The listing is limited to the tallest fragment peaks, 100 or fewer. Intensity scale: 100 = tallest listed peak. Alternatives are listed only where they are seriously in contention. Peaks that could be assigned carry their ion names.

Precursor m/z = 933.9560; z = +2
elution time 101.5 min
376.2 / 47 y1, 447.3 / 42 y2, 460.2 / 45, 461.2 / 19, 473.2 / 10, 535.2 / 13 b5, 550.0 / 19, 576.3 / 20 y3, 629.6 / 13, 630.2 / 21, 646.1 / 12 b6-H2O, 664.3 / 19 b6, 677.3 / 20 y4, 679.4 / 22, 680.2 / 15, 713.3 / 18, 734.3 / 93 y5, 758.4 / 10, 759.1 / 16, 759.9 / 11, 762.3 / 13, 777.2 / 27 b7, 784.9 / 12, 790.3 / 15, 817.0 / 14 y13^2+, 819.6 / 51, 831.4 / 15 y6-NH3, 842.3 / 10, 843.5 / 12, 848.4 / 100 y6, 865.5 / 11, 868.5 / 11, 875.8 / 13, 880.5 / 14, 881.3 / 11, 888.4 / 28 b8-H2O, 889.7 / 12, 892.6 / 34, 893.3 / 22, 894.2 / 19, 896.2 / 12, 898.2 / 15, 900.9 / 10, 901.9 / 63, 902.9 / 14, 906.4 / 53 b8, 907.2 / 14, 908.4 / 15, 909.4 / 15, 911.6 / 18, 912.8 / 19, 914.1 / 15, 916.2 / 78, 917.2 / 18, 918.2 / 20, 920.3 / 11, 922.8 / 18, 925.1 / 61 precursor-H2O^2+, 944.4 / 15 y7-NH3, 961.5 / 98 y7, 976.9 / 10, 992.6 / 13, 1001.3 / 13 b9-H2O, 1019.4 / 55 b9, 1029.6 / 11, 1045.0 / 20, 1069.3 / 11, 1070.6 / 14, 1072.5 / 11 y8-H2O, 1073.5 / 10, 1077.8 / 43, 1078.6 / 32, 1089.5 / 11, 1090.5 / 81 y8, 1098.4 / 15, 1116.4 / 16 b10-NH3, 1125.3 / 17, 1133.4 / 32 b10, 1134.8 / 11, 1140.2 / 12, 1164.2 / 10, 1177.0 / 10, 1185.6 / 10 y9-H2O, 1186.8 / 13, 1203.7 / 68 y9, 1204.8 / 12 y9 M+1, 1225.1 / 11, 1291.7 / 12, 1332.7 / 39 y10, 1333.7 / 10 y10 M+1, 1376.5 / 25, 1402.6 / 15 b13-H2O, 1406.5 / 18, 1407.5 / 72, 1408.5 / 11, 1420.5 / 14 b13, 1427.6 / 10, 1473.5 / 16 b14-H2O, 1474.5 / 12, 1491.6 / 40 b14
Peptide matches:
#1 M[Oxidation]SGGWELELNGTEAK[TMT6plex] | firm
Molecular formula: C77[13C]4H128N19[15N]O28S; Calculated mass: 1865.9032 Da; Precursor mass error: -3.1 ppm; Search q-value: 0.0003; Taxon: Homo sapiens; Neutral mass: 1865.897 Da; Stretches of unproven order: M1-S2, G3-W5

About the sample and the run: Species sampled: Homo sapiens. The proteins had been digested by trypsin. Tandem mass spectra were obtained on Orbitrap Fusion by means of CID fragmentation. Fragments were measured at unit resolution, so match them within 0.5 m/z.